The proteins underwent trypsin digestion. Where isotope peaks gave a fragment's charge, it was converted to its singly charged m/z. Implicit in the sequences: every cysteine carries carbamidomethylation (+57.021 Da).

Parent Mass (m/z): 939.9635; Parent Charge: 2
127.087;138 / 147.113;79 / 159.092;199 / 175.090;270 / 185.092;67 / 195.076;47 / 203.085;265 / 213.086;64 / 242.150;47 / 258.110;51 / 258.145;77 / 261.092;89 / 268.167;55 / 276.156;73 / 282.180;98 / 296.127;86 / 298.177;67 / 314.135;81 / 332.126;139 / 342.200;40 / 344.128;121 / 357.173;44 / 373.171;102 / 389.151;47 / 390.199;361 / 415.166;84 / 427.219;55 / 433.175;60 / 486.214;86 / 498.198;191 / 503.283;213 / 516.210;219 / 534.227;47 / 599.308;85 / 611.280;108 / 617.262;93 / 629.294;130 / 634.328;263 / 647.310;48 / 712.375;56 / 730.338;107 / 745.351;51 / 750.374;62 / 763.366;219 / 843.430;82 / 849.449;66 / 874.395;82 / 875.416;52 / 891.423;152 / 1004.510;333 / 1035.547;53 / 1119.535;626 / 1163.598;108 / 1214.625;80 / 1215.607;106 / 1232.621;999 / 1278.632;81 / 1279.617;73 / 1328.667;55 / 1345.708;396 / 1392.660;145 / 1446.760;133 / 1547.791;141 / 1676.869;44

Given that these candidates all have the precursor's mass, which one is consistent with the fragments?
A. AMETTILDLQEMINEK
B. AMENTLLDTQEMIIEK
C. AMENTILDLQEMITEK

Candidate A.

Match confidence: 99%
Fragment matches: y1 (147.11) | a2 (175.09) | b2 (203.09) | int(LQ) (242.15) | int(QE) (258.11) | y2-H2O (258.15) | int(ME) (261.09) | y2 (276.16) | b3 (332.13) | y3-NH3 (373.17) | int(QEM) (389.15) | y3 (390.20) | b4-H2O (415.17) | b4 (433.18) | y4 (503.28) | b5-H2O (516.21) | b5 (534.23) | b6-H2O (629.29) | y5 (634.33) | b6 (647.31) | y6-H2O (745.35) | y6 (763.37) | y7-NH3 (874.40) | b8 (875.42) | y7 (891.42) | y8 (1004.51) | y9 (1119.54) | y10-H2O (1214.63) | y10-NH3 (1215.61) | y10 (1232.62) | y11-NH3 (1328.67) | y11 (1345.71) | y12 (1446.76) | y13 (1547.79) | y14 (1676.87)